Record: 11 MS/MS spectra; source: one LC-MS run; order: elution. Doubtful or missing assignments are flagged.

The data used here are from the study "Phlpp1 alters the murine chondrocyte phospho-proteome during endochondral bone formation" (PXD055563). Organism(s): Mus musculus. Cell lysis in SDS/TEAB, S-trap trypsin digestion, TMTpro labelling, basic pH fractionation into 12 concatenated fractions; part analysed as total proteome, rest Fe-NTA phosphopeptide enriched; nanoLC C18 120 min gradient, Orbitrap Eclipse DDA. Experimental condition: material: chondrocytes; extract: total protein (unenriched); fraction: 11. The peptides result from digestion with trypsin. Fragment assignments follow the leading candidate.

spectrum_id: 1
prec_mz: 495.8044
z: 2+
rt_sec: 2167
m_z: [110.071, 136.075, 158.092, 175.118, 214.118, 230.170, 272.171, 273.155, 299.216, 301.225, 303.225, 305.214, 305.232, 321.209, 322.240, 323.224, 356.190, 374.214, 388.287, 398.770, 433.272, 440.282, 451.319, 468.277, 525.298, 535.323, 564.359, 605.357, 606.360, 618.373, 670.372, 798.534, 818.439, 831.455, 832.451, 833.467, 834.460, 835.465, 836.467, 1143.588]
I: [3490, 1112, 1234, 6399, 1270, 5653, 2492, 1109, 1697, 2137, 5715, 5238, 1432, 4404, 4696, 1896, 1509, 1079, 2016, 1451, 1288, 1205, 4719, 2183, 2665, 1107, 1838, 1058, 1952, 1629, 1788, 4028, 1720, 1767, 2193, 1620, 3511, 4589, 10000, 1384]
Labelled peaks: no ion series assigned
Interpretation: no confident match

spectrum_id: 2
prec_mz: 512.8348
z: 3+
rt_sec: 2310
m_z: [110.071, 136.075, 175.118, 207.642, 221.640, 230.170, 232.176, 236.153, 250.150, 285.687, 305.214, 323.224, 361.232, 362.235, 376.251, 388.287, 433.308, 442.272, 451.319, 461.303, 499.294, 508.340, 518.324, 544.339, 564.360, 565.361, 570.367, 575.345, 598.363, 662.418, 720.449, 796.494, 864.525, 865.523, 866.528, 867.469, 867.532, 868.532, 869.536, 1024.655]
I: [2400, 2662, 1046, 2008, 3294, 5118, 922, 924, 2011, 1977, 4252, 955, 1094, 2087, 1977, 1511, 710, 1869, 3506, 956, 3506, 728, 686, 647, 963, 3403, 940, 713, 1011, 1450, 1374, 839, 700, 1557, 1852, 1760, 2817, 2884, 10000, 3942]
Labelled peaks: no ion series assigned
Interpretation: unidentified

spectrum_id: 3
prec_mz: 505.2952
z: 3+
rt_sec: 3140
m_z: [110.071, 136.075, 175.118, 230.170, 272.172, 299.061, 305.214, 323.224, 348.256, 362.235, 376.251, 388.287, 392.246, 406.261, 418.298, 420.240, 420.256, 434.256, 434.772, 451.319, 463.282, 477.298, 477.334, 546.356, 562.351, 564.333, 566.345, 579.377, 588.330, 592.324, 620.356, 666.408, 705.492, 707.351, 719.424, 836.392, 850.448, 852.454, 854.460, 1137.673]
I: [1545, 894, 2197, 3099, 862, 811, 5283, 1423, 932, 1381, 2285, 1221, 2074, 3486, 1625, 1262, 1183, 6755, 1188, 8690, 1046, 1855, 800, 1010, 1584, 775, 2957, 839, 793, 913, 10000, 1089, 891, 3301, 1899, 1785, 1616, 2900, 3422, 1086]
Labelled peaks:
* 451.319 = y1
* 579.377 = y2
* 666.408 = y3
* 406.261 = b1
* 620.356 = b3
* 719.424 = b4
* 562.351 = y2-NH3
* 477.334 = a2
* 305.214 = cleaved tag
Interpretation: (+304.21)-TVDVESQK(+304.21)
P(correct): 95%
Modifications: a TMTpro tag on the N-terminus and a TMTpro tag on K8; Chemical formula: C53[13C]14H114N12[15N]4O22; Theoretical neutral mass: 1512.8645 Da; Order taken from the database: V2-D3

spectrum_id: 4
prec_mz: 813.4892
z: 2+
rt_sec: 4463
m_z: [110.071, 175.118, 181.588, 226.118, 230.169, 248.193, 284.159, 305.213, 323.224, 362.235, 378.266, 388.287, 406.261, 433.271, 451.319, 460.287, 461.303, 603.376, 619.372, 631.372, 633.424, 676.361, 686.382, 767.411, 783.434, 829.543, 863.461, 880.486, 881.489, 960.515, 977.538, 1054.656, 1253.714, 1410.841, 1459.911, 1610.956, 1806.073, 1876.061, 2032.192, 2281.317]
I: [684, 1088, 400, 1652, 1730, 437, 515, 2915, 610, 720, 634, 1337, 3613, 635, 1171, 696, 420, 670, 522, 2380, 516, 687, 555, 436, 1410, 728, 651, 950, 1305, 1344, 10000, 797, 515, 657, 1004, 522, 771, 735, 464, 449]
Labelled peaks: no ion series assigned
Interpretation: unknown

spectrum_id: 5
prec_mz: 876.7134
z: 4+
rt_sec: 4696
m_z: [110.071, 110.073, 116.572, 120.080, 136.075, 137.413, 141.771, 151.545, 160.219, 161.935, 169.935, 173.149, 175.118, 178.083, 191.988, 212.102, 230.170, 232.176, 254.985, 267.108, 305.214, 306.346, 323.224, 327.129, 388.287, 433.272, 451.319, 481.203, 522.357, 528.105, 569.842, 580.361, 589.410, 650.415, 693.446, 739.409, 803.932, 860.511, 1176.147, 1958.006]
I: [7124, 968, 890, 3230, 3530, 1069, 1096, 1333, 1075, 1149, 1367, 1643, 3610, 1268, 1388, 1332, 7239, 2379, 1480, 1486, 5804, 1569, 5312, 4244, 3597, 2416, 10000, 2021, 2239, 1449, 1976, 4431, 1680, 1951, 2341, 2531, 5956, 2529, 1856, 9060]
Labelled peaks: no ion series assigned
Interpretation: unidentified

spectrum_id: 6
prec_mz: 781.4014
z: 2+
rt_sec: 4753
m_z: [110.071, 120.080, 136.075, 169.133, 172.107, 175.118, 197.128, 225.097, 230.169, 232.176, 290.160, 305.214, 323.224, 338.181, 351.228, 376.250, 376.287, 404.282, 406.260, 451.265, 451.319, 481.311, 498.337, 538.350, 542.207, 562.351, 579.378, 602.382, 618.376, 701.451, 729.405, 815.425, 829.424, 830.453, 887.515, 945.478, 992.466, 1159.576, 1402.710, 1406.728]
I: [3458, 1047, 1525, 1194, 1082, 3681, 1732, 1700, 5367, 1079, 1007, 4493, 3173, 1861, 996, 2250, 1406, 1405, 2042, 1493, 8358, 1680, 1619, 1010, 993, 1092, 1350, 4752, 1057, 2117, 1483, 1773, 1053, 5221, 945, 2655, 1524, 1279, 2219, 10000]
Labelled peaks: no ion series assigned
Interpretation: unassigned
A peptide near this m/z would explain some peaks: (+304.21)-VVDDTAC(+57.02)PLLR [z=2] - y1 175.118, y4 498.337, b3 618.376, y6 729.405, y7 830.453, y8 945.478, y10 1159.576

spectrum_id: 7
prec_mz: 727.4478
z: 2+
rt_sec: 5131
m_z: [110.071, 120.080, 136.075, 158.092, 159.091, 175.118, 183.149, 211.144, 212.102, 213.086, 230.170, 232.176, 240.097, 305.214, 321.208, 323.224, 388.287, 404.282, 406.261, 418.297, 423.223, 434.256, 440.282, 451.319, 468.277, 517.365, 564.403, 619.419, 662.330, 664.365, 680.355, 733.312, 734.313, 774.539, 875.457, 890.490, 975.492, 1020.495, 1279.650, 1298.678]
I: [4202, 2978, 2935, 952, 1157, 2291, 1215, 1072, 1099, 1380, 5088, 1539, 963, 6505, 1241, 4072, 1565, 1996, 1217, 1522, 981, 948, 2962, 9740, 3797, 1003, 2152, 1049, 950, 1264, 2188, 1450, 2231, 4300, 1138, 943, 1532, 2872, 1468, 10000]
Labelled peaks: no ion series assigned
Interpretation: no reliable match

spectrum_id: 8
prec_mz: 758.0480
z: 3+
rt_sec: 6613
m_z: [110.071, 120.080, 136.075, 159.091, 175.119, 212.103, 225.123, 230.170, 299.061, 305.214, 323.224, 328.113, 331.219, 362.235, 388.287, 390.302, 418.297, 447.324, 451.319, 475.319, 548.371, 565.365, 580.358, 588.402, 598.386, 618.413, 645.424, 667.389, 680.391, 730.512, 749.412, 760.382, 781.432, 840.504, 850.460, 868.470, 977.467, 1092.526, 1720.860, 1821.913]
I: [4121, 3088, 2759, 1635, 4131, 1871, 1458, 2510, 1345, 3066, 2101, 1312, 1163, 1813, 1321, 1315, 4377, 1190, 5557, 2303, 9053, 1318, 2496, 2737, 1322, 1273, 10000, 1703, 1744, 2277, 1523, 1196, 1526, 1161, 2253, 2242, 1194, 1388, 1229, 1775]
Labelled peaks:
* 175.119 = y1
* 331.219 = y2
* 840.504 = y7
* 1720.860 = y15
* 1821.913 = y16
* 225.123 = b2-H2O
* 110.071 = immonium H
* 136.075 = immonium Y
Interpretation: (+42.01)-SLAHTAAEYMLSDALLPDRR
P(correct): 55%

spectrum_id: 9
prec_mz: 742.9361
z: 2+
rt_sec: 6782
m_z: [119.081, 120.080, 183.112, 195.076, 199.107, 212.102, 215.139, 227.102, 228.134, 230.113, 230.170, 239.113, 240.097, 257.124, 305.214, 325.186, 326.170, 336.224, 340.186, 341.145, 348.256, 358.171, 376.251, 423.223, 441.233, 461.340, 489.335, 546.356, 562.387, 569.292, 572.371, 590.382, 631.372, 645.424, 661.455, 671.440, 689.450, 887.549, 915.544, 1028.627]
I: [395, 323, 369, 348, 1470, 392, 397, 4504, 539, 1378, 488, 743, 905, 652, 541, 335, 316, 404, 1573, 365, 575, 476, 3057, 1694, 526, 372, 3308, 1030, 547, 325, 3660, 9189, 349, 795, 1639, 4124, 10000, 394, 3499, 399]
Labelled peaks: no ion series assigned
Interpretation: no confident match

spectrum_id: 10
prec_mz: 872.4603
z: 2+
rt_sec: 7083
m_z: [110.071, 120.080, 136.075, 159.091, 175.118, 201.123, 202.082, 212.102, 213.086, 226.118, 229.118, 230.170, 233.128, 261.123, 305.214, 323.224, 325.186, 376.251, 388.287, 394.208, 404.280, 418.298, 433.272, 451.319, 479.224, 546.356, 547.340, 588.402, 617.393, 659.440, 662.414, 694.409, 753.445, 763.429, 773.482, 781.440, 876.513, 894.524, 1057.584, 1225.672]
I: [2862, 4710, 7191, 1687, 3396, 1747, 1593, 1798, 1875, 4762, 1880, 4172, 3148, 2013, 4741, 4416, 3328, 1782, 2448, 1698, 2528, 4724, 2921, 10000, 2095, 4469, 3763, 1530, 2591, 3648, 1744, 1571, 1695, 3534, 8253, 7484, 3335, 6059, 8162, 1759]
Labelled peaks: no ion series assigned
Interpretation: none found

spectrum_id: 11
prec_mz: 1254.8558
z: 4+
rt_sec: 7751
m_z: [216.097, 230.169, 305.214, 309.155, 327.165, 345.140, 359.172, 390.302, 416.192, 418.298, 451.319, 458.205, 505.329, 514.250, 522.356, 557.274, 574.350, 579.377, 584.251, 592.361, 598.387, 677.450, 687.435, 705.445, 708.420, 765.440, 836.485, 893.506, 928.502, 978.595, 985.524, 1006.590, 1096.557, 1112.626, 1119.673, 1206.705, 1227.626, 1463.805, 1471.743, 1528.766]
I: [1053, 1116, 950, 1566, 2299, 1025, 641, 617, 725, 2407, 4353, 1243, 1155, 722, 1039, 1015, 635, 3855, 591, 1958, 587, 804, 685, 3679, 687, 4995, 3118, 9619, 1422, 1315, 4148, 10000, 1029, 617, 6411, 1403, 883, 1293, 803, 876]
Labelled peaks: no ion series assigned
Interpretation: no confident match